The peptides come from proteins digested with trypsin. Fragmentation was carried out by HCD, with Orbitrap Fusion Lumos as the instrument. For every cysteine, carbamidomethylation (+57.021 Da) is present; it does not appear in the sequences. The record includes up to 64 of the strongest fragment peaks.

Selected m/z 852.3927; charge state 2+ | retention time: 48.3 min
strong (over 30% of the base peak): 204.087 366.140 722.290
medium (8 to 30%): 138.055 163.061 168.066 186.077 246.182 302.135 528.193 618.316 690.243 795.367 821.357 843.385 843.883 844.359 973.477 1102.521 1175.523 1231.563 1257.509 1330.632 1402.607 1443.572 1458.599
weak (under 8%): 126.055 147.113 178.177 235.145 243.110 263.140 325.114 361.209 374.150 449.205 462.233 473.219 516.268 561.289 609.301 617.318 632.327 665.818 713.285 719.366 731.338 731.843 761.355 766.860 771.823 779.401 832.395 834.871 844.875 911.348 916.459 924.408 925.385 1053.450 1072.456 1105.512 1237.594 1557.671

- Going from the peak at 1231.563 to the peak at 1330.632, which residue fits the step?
  The gap is 99.069, which matches valine (V), residue mass 99.068.

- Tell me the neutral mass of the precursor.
  1702.771 Da [(m/z − 1.00728) × 2].

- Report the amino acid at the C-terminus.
  Lysine (K)

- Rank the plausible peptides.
  GNAMVEEGHFAAEDVK (prob. 0.99)

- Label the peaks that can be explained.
  - y1, 147.113
- y2, 246.182
- y3, 361.209
- y5, 561.289
- y6, 632.327
- y7, 779.401
- y8, 916.459
- y9, 973.477
- y10, 1102.521
- y11, 1231.563
- y12, 1330.632
- y12++, 665.818
- y13++, 731.338
- y14++, 766.860
- b3, 243.110
- b4, 374.150
- b5, 473.219
- b9, 925.385
- b10, 1072.456
- b14, 1458.599
- b15, 1557.671
- p-H2O++, 843.385
- p-NH3++, 843.883
- y13++ isotope, 731.843